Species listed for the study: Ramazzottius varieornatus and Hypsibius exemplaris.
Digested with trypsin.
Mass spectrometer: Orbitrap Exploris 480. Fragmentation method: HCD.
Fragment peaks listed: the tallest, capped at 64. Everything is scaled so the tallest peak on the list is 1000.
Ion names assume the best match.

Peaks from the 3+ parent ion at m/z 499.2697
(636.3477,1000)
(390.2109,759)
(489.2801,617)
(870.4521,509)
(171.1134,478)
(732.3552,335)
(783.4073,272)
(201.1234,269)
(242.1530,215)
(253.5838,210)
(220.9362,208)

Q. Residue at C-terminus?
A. It is arginine (R).

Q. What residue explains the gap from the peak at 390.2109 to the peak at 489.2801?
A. Difference 99.0692, in line with valine (V) (residue mass 99.0684).

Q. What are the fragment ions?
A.
| m/z | ion |
|---|---|
| 171.1134 | b2 |
| 242.1530 | internal IQ |
| 390.2109 | y3 |
| 489.2801 | y4 |
| 636.3477 | y5 |
| 870.4521 | y7 |

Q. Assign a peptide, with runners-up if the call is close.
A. AVVDIQSFFVSQR - almost certain, 99%